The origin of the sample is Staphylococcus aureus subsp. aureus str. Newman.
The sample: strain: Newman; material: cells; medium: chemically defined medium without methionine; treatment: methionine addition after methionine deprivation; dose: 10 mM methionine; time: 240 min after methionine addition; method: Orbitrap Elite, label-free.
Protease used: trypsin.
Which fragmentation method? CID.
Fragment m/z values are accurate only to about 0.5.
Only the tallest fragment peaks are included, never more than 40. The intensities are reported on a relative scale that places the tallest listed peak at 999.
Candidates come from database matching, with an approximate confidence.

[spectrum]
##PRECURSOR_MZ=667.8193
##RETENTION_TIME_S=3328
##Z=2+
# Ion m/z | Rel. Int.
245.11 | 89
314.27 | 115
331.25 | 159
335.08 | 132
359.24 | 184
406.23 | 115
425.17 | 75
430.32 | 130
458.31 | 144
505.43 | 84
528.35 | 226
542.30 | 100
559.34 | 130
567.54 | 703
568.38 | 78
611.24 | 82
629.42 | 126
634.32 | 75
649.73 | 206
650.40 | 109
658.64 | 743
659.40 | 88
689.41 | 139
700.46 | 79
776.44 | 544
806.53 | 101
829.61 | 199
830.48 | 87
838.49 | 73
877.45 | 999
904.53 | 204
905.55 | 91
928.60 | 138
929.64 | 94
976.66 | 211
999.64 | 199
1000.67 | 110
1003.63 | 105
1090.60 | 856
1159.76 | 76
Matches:
* LMNVTSTYYDK (confidence 99%)
Formula: C59H91N13O20S
Theoretical neutral mass: 1333.6224 Da
Cleavages seen: 6 of 10
Taxon: Staphylococcus aureus
Annotated peaks: {"b2": 245.11, "a3": 331.25, "b3": 359.24, "y3": 425.17, "a4": 430.32, "b4": 458.31, "b5-NH3": 542.30, "b5": 559.34, "b6-NH3": 629.42, "parent-H2O 2+": 658.64, "y5": 689.41, "y6": 776.44, "y7": 877.45, "y8": 976.66, "y9": 1090.60}